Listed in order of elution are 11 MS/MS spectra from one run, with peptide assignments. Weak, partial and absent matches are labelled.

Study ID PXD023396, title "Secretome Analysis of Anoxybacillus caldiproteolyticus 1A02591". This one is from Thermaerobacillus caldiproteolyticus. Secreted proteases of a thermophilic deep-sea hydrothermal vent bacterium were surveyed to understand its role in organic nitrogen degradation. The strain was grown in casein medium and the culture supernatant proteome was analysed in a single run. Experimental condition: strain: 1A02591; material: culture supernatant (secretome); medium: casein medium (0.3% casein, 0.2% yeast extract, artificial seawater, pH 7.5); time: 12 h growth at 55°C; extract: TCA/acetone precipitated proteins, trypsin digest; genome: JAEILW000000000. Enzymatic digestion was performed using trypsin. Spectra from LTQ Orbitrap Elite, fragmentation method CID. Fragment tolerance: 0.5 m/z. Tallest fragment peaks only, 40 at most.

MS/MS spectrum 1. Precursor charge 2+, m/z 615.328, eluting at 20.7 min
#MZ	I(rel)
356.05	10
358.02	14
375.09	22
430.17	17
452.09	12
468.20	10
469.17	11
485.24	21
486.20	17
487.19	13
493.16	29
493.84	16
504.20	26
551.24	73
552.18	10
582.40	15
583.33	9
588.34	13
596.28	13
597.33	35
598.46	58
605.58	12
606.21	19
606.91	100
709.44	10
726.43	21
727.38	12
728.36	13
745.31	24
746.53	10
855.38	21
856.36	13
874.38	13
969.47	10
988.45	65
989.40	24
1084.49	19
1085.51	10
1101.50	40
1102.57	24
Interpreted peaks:
m/z 375.09: y3 +NNK
m/z 504.20: y4 +E
m/z 745.31: y6 +QI
m/z 874.38: y7 +E
m/z 988.45: y8 +N
m/z 1101.50: y9 +I
m/z 551.24: y9 2+
m/z 356.05: b3 +KIN
m/z 485.24: b4 +E
m/z 726.43: b6 +QI
m/z 855.38: b7 +E
m/z 969.47: b8 +N
m/z 728.36: y6-NH3
m/z 1084.49: y9-NH3
m/z 468.20: b4-NH3
m/z 596.28: b5-NH3
m/z 709.44: b6-NH3
m/z 606.21: precursor-H2O 2+
m/z 989.40: y8 M+1
m/z 1085.51: y9-NH3 M+1
m/z 1102.57: y9 M+1
What it could be: {"KINEQIENNK": "99%"}

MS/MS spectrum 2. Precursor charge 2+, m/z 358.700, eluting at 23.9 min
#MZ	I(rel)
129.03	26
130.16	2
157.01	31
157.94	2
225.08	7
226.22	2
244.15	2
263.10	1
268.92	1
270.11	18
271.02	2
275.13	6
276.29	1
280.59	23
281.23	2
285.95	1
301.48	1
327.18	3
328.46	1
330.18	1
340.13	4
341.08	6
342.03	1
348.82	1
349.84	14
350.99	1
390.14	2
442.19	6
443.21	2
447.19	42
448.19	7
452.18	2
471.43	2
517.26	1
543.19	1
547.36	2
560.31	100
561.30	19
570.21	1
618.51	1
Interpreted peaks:
m/z 275.13: y2 +QK
m/z 390.14: y3 +D
m/z 447.19: y4 +G
m/z 560.31: y5 +L
m/z 280.59: y5 2+
m/z 157.01: b2 +GV
m/z 270.11: b3 +L
m/z 327.18: b4 +G
m/z 442.19: b5 +D
m/z 129.03: a2 or y1-H2O
m/z 349.84: precursor-H2O 2+
m/z 443.21: b5 M+1
m/z 448.19: y4 M+1
m/z 561.30: y5 M+1
What it could be: {"GVLGDQK": "99%"}

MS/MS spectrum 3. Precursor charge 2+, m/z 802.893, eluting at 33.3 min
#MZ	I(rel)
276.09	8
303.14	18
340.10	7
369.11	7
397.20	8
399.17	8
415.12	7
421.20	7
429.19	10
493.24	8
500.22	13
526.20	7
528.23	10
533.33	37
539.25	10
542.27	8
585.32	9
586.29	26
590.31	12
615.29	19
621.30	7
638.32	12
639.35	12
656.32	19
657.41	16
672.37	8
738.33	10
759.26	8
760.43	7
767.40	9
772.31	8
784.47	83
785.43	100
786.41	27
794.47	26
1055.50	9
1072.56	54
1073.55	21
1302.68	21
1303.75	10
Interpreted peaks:
m/z 303.14: y2 +QR
m/z 533.33: y4 +TE
m/z 1072.56: b10
m/z 1302.68: b12 +TE
m/z 415.12: y3-NH3
m/z 1055.50: b10-NH3
m/z 638.32: a6
m/z 1073.55: b10 M+1
m/z 1303.75: b12 M+1
What it could be: {"RNNPALAYGDTEQR": "60%", "something unlisted": "40%"}

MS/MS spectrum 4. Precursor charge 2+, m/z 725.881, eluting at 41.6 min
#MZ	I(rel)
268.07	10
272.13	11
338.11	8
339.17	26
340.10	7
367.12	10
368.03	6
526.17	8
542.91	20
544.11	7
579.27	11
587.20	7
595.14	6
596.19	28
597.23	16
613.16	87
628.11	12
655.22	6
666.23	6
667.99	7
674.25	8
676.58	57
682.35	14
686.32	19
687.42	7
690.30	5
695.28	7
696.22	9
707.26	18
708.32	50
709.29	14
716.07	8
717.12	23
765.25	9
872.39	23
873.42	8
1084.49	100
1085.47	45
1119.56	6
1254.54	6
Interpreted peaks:
m/z 686.32: y6
m/z 872.39: y8 +GE
m/z 1084.49: y10 +PD
m/z 542.91: y10 2+
m/z 1254.54: y12 +GL
m/z 628.11: y12 2+
m/z 676.58: y13 2+ +P
m/z 367.12: b4
m/z 579.27: b6 +PD
m/z 765.25: b8 +GE
m/z 1119.56: b11 +PQE
m/z 339.17: a4
m/z 717.12: precursor-H2O 2+
m/z 687.42: y6 M+1
m/z 873.42: y8 M+1
m/z 1085.47: y10 M+1
What it could be: {"VPGLPDGEPQEGKK": "90%"}

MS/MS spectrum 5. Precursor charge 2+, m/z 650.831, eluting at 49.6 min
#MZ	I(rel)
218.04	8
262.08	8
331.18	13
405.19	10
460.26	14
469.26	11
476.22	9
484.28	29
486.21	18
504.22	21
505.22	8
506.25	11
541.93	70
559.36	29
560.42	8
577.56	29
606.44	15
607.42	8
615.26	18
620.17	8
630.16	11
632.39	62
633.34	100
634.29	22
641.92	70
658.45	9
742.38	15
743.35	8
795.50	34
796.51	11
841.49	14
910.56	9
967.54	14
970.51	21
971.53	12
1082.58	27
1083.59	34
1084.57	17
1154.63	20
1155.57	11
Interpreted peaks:
m/z 218.04: y2 +AK
m/z 331.18: y3 +I
m/z 460.26: y4 +E
m/z 559.36: y5 +V
m/z 658.45: y6 +V
m/z 795.50: y7 +H
m/z 910.56: y8 +D
m/z 967.54: y9 +G
m/z 484.28: y9 2+
m/z 1082.58: y10 +D
m/z 541.93: y10 2+
m/z 577.56: y11 2+ +A
m/z 506.25: b5
m/z 742.38: b7 +HV
m/z 841.49: b8 +V
m/z 970.51: b9 +E
m/z 1083.59: b10 +I
m/z 1154.63: b11 +A
m/z 615.26: a6
m/z 641.92: precursor-H2O 2+
m/z 560.42: y5 M+1
m/z 743.35: b7 M+1
m/z 796.51: y7 M+1
m/z 971.53: b9 M+1
m/z 1084.57: b10 M+1
m/z 1155.57: b11 M+1
What it could be: {"FADGDHVVEIAK": "99%"}

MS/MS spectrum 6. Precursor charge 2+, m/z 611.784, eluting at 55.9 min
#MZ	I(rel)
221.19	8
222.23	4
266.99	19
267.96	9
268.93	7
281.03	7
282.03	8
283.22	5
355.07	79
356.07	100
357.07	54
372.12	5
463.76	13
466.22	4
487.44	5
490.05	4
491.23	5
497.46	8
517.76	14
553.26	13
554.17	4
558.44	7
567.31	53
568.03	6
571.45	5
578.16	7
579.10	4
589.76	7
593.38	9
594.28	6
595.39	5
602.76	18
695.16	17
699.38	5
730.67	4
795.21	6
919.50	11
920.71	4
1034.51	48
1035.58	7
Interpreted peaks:
m/z 571.45: b5
m/z 699.38: b6 +Q
m/z 919.50: b8 +GY
m/z 1034.51: b9 +D
m/z 553.26: b5-H2O
m/z 602.76: precursor-H2O 2+
m/z 1035.58: b9 M+1
What it could be: {"QAIEEQGYDVA": "90%"}

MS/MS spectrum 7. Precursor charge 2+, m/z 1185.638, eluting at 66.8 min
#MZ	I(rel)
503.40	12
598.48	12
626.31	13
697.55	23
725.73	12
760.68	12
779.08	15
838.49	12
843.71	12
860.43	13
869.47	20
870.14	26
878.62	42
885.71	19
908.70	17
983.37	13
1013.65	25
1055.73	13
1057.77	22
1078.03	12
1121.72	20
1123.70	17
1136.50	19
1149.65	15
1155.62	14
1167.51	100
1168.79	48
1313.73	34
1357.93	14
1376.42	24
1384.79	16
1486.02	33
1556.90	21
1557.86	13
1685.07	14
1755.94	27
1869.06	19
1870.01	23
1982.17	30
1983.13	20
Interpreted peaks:
m/z 885.71: y8
m/z 1057.77: y10 +AT
m/z 1357.93: y13 +GNE
m/z 1486.02: y14 +Q
m/z 697.55: b6
m/z 1013.65: b9 +STQ
m/z 1313.73: b12 +GNE
m/z 1384.79: b13 +A
m/z 1556.90: b15 +TA
m/z 779.08: b15 2+
m/z 1685.07: b16 +Q
m/z 1755.94: b17 +A
m/z 878.62: b17 2+
m/z 1869.06: b18 +L
m/z 1982.17: b19 +I
m/z 1168.79: y11-H2O
m/z 598.48: a5 or y5-NH3
m/z 1557.86: b15 M+1
m/z 1870.01: b18 M+1
m/z 1983.13: b19 M+1
What it could be: {"RLVQEASTQGNEATAQALIIEK": "99%"}

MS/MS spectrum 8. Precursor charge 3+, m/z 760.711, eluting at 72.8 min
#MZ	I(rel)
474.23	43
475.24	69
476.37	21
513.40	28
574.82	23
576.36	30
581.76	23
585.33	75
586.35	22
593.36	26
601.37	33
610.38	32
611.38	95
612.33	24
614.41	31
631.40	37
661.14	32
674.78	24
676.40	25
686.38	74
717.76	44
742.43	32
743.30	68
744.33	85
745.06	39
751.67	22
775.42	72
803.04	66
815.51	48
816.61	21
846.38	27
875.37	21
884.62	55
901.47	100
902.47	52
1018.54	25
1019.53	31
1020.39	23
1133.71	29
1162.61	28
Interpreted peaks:
m/z 585.33: y5
m/z 686.38: y6 +T
m/z 815.51: y7 +E
m/z 1162.61: y10 +PSY
m/z 581.76: y10 2+
m/z 610.38: y11 2+ +G
m/z 661.14: y12 2+ +T
m/z 717.76: y13 2+ +N
m/z 803.04: y15 2+ +VA
m/z 884.62: y16 2+ +Y
m/z 513.40: b5
m/z 676.40: b6 +Y
m/z 775.42: b7 +V
m/z 846.38: b8 +A
m/z 586.35: y5 M+1
m/z 816.61: y7 M+1
What it could be: {"VQEGVYVANTGPSYETPAEIR": "99%"}

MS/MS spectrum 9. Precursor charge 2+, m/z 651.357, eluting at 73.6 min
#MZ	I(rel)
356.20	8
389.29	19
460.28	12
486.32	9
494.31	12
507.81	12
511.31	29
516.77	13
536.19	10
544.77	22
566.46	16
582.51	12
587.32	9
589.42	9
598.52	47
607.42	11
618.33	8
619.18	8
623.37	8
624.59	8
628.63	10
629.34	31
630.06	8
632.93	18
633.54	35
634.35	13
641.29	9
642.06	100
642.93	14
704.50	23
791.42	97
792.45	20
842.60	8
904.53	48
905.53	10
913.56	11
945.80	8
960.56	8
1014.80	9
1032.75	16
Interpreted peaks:
m/z 389.29: y3 +TLR
m/z 460.28: y4 +A
m/z 589.42: y5 +E
m/z 704.50: y6 +D
m/z 791.42: y7 +S
m/z 904.53: y8 +I
m/z 1032.75: y9 +Q
m/z 516.77: y9 2+
m/z 566.46: y10 2+ +V
m/z 511.31: b5
m/z 598.52: b6 +S
m/z 842.60: b8 +DE
m/z 913.56: b9 +A
m/z 494.31: b5-NH3
m/z 642.06: precursor-H2O 2+
m/z 792.45: y7 M+1
m/z 905.53: y8 M+1
What it could be: {"GLVQISDEATLR": "99%"}

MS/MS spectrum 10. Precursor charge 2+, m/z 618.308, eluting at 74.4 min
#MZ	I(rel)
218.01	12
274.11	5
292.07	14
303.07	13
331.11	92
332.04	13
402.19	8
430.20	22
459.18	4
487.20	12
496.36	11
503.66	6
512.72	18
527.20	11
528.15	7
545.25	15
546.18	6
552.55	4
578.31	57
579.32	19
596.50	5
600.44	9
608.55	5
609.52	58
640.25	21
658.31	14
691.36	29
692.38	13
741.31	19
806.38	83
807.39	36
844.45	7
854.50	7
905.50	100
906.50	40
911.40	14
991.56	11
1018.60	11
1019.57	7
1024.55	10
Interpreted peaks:
m/z 578.31: y6
m/z 691.36: y7 +L
m/z 806.38: y8 +D
m/z 905.50: y9 +V
m/z 1018.60: y10 +I
m/z 218.01: b2 +C(+57.02)G
m/z 331.11: b3 +I
m/z 430.20: b4 +V
m/z 545.25: b5 +D
m/z 658.31: b6 +L
m/z 527.20: b5-H2O
m/z 640.25: b6-H2O
m/z 303.07: a3
m/z 402.19: a4
m/z 609.52: precursor-H2O 2+
m/z 546.18: b5 M+1
m/z 579.32: y6 M+1
m/z 692.38: y7 M+1
m/z 807.39: y8 M+1
m/z 906.50: y9 M+1
m/z 1019.57: y10 M+1
What it could be: {"C(+57.02)GIVDLPYGGGK": "90%"}

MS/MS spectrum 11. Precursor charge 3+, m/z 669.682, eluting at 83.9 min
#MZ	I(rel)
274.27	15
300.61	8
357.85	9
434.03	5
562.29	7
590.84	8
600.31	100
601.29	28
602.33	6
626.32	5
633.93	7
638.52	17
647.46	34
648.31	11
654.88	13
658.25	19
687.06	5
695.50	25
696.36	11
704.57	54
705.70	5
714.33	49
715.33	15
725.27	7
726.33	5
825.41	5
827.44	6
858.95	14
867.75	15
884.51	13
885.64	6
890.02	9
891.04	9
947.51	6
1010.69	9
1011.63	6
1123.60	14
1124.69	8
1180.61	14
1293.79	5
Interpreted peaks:
m/z 274.27: y2 +VR
m/z 600.31: y5 +PND
m/z 300.61: y5 2+
m/z 714.33: y6 +N
m/z 357.85: y6 2+
m/z 827.44: y7 +L
m/z 884.51: y8 +G
m/z 725.27: y13 2+
m/z 825.41: y15 2+ +TV
m/z 890.02: y16 2+ +E
m/z 947.51: y17 2+ +D
m/z 1123.60: b10
m/z 562.29: b10 2+
m/z 1180.61: b11 +G
m/z 590.84: b11 2+
m/z 1293.79: b12 +L
m/z 647.46: b12 2+
m/z 704.57: b13 2+ +N
m/z 867.75: b16 2+ +PND
m/z 638.52: b12-H2O 2+
m/z 695.50: b13-H2O 2+ or b6
m/z 601.29: y5 M+1
m/z 715.33: y6 M+1
m/z 885.64: y8 M+1
m/z 1124.69: b10 M+1
What it could be: {"LDETVHPFAIGLNPNDVR": "99%"}